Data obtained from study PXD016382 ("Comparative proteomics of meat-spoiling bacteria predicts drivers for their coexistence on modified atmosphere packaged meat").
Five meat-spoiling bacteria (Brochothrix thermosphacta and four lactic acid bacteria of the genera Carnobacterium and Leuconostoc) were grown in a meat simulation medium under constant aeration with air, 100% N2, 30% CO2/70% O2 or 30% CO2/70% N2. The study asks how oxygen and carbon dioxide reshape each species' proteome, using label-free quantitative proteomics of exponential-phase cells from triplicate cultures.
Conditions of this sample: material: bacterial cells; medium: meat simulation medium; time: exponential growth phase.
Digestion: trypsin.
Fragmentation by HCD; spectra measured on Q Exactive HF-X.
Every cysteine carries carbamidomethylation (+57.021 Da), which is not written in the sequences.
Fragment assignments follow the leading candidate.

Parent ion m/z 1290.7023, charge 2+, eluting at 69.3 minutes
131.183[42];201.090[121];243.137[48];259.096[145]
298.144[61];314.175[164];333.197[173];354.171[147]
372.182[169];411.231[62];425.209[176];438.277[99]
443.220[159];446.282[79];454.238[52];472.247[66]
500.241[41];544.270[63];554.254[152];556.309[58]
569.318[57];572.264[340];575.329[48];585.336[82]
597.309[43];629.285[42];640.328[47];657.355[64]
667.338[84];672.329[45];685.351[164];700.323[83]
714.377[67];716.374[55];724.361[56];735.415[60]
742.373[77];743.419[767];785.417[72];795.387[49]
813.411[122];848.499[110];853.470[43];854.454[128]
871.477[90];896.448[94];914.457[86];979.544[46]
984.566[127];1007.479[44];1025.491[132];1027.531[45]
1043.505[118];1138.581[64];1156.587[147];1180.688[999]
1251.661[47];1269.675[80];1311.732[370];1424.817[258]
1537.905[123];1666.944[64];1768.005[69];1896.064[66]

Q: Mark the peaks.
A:
ion	m/z
internal AE	201.09
internal EL	243.14
b(2)	259.10
internal PAE	298.14
internal ELA	314.18
y(2)	333.20
b(3)-H2O	354.17
b(3)	372.18
internal PAEI	411.23
b(4)-H2O	425.21
internal PVLQ	438.28
b(4)	443.22
y(3)	446.28
a(5)	544.27
b(5)-H2O	554.25
b(5)	572.26
y(4)	575.33
internal PAEIW	597.31
a(6)	657.36
b(6)-H2O	667.34
b(6)	685.35
a(7)	714.38
b(7)-H2O	724.36
b(7)	742.37
y(6)	743.42
a(8)	785.42
b(8)	813.41
y(7)-H2O	853.47
y(7)-NH3	854.45
y(7)	871.48
b(9)-H2O	896.45
b(9)	914.46
y(8)	984.57
b(10)-H2O	1025.49
b(10)	1043.51
b(11)-H2O	1138.58
b(11)	1156.59
y(10)	1180.69
b(12)-H2O	1251.66
b(12)	1269.68
y(11)	1311.73
y(12)	1424.82
y(13)	1537.91
y(14)	1666.94
y(15)	1768.01
y(17)	1896.06

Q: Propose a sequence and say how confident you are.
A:
1. EELAEIGATEILMPVLQPAEIWK: 99%

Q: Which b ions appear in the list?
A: b2, b3, b4, b5, b6, b7, b8, b9, b10, b11 and b12.

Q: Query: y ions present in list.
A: y2, y3, y4, y6, y7, y8, y10, y11, y12, y13, y14, y15 and y17.

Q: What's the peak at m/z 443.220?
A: For m/z 443.220, the assignment is b(4): the first 4 residues (EELA), charge 1+.